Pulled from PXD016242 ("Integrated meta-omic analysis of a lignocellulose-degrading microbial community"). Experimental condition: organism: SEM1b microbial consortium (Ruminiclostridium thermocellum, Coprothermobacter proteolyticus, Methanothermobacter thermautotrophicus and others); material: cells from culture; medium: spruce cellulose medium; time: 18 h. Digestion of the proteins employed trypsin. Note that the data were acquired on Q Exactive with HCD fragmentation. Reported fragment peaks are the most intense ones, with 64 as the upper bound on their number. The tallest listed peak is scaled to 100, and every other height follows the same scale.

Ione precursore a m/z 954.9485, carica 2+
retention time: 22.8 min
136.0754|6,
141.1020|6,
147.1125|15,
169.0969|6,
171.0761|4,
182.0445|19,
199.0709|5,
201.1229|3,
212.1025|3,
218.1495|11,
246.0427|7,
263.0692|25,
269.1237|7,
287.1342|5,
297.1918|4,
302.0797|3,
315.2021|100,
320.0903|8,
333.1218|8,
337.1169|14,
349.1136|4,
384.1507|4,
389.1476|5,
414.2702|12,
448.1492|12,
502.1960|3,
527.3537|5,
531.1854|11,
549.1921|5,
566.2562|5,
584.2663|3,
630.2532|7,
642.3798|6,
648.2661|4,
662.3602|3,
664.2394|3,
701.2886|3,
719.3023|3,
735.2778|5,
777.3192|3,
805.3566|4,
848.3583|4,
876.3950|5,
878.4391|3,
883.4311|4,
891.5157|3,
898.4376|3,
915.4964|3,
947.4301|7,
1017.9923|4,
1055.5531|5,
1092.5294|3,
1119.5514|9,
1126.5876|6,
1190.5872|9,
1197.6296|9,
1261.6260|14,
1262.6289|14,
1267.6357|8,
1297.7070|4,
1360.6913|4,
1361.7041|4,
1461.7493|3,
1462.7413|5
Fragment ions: 147.1125 -> y1+ +K | 218.1495 -> y2+ +A | 315.2021 -> y3+ +P | 414.2702 -> y4+ +V | 527.3537 -> y5+ +L | 642.3798 -> y6+ +D | 915.4964 -> y8+ +C[Carbamidomethyl]I | 1119.5514 -> y10+ +GM[Oxidation] | 1190.5872 -> y11+ +A | 1261.6260 -> y12+ +A | 1360.6913 -> y13+ +V | 1461.7493 -> y14+ +T | 263.0692 -> b2+ +DM[Oxidation] | 320.0903 -> b3+ +G | 448.1492 -> b4+ +Q | 549.1921 -> b5+ +T | 648.2661 -> b6+ +V | 719.3023 -> b7+ +A | 201.1229 -> y2-NH3+ | 297.1918 -> y3-H2O+ | 1055.5531 -> y10-CH4SO+ | 1126.5876 -> y11-CH4SO+ | 1197.6296 -> y12-CH4SO+ | 199.0709 -> b2-CH4SO+ | 302.0797 -> b3-H2O+ | 384.1507 -> b4-CH4SO+ | 531.1854 -> b5-H2O+ | 584.2663 -> b6-CH4SO+ | 630.2532 -> b6-H2O+ | 701.2886 -> b7-H2O+ | 141.1020 -> PA-CO internal | 169.0969 -> PA internal | 269.1237 -> GQT-H2O internal | 287.1342 -> GQT internal | 333.1218 -> M[Oxidation]GQ internal | 389.1476 -> C[Carbamidomethyl]ID internal | 1262.6289 -> y12+ isotope | 1361.7041 -> y13+ isotope | 1462.7413 -> y14+ isotope
Possible peptides:
  DM[Oxidation]GQTVAAGM[Oxidation]C[Carbamidomethyl]IDLVPAK | very high, 99%
Mods: oxidation on M2, oxidation on M10 and carbamidomethylation on C11 | Molecular formula: C78H133N21O28S3 | Cleavages seen: 14 of 17 | From protein: Elongation factor 1-alpha (tuf, O27132) | Organism: Methanothermobacter thermautotrophicus | Measured neutral mass: 1907.882 Da | Order taken from the database: D1-M2, G9-M10, C11-I12